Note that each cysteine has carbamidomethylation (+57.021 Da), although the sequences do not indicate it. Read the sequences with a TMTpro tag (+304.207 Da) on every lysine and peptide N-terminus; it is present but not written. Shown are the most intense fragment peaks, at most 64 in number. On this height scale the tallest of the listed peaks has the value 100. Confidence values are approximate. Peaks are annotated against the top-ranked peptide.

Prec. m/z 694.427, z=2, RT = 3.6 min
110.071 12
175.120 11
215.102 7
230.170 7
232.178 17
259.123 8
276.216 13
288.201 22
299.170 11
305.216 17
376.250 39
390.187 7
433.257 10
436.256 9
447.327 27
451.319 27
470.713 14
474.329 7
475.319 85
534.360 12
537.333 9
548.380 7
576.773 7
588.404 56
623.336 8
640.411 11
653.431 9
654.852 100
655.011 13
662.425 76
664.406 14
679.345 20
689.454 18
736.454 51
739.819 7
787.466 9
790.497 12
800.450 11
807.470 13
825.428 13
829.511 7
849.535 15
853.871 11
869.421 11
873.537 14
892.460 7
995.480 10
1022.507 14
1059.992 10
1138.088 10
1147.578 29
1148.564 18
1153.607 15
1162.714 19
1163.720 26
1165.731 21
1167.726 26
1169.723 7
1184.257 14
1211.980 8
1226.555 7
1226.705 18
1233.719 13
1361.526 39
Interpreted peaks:
305.216	intact tag
376.250	b1
447.327	a2
451.319	y1
475.319	b2
534.360	y2-CH4SO
588.404	b3
662.425	prec-CH4SO^2+
689.454	b4
736.454	y4-CH4SO
790.497	b5
800.450	y4
849.535	y5-CH4SO
873.537	b6-CH4SO
Proposed peptide: AVITTM[+15.9949]K 0.99
Modifications: oxidation on M6; Theoretical neutral mass: 1386.8402 Da; Matched intensity: 38%; Protein match: 3-ketodihydrosphingosine reductase (KDSR, Q06136); Measured neutral mass: 1386.839 Da

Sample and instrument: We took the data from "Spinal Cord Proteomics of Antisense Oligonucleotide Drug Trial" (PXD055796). Sample origin: Homo sapiens. Digested with trypsin. MS2 spectra: HCD, acquired on Orbitrap Astral.